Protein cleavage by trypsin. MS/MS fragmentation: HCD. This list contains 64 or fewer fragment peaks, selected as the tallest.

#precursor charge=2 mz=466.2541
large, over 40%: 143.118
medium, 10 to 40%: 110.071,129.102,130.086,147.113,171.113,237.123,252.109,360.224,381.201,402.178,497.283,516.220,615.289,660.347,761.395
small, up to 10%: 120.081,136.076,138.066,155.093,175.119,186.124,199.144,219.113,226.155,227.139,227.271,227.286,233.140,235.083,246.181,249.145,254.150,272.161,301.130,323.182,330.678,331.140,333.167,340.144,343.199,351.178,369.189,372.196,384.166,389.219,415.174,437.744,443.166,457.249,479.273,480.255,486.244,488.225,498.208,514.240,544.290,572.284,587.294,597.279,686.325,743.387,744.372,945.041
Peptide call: GLTYHNVK (confident)
Modifications: none
Calculated mass: 930.4923 Da
Share of listed intensity explained: 83%
Bond coverage: 7 of 7
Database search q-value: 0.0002
Precursor neutral mass: 930.494 Da
Cleavage: one end was not made by the enzyme
Annotation:
147.113,y1+
246.181,y2+
360.224,y3+
497.283,y4+
249.145,y4++
660.347,y5+
330.678,y5++
761.395,y6+
381.201,y6++
437.744,y7++
171.113,b2+
272.161,b3+
572.284,b5+
686.325,b6+
129.102,y1-H2O+
130.086,y1-NH3+
343.199,y3-NH3+
479.273,y4-H2O+
480.255,y4-NH3+
743.387,y6-H2O+
744.372,y6-NH3+
372.196,y6-H2O++
254.150,b3-H2O+
143.118,a2+
544.290,a5+
457.249,p-H2O++
252.109,int(HN)
301.130,int(YH)
351.178,int(HNV)
384.166,int(TYH-H2O)
402.178,int(TYH)
415.174,int(YHN)
514.240,int(YHNV)
516.220,int(TYHN)
110.071,imm. H
136.076,imm. Y